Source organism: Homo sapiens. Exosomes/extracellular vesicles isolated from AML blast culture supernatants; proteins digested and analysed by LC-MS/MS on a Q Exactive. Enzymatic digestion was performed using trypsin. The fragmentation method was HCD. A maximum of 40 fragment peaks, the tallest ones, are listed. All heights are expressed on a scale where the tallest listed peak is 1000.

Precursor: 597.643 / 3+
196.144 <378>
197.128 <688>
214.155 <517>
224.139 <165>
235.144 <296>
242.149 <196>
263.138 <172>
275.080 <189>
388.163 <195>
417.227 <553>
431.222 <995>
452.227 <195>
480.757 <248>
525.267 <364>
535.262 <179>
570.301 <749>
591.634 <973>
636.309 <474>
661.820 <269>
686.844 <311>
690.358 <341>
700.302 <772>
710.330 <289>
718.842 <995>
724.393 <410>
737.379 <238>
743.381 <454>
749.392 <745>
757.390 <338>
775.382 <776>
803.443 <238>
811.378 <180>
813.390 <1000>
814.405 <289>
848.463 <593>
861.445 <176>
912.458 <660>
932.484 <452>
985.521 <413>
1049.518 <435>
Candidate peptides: {"QLLNC(cam)LHVITM(ox)YNR": "99%"}
Mods: carbamidomethylation on C5 and oxidation on M11
Theoretical neutral mass: 1789.8967 Da
Bonds covered: 8 of 13
From protein: Glycogen phosphorylase, liver form (PYGL, P06737)
Species: Homo sapiens
Neutral mass: 1789.907 Da
Residues whose order the peaks leave open: Q1-L2, C5-L6, T10-M11, Y12-R14
Labelled peaks: 452.227 = y3, 700.302 = y5, 813.390 = y6, 912.458 = y7, 1049.518 = y8, 525.267 = y8++, 661.820 = y10++, 718.842 = y11++, 775.382 = y12++, 242.149 = b2, 535.262 = y4-CH4SO, 636.309 = y5-CH4SO, 749.392 = y6-CH4SO, 848.463 = y7-CH4SO, 985.521 = y8-CH4SO, 686.844 = y11-CH4SO++, 710.330 = y11-NH3++, 743.381 = y12-CH4SO++, 224.139 = b2-H2O, 861.445 = b7-H2O, 431.222 = b7-H2O++, 480.757 = b8-H2O++, 214.155 = a2, 591.634 = parent-H2O+++, 275.080 = internal NC(cam), 388.163 = internal LNC(cam)